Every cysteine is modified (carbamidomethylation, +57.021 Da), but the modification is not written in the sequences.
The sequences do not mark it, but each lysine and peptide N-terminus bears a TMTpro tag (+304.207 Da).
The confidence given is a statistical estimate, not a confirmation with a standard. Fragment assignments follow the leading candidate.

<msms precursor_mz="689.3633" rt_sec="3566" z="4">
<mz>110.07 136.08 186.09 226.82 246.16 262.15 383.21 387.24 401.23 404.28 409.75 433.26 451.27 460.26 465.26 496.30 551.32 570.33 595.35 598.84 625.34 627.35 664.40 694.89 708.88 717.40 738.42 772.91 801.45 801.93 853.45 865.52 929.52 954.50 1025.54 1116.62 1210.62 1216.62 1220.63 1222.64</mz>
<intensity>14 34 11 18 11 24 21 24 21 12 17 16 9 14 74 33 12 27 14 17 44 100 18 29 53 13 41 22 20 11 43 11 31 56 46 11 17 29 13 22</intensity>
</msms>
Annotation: 246.16 is y2 +AR | 383.21 is y3 +H | 496.30 is y4 +I | 625.34 is y5 +E | 738.42 is y6 +I | 853.45 is y7 +D | 954.50 is y8 +T | 1025.54 is y9 +A | 1210.62 is y11 +GQ | 404.28 is b1 +V | 551.32 is b2 +M[Oxidation] | 664.40 is b3 +I | 401.23 is b4^2 +H | 929.52 is b5 +Q | 465.26 is b5^2 | 570.33 is b7^2 +PL | 598.84 is b8^2 +G | 627.35 is b9^2 +G | 708.88 is b10^2 +Y | 772.91 is b11^2 +Q | 865.52 is b5-CH4SO | 186.09 is internal QG | 110.07 is immonium H | 136.08 is immonium Y
What it could be: {"VM[Oxidation]IHQPLGGYQGQATDIEIHAR": "99%"}
PTMs: oxidation on M2
Formula: C114[13C]7H193N33[15N]2O36S
Mass error: -0.1 ppm
Share of listed intensity explained: 73%
Measured neutral mass: 2753.424 Da

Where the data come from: The protein sample was treated with trypsin for digestion. For these measurements the instrument was Orbitrap Fusion Lumos.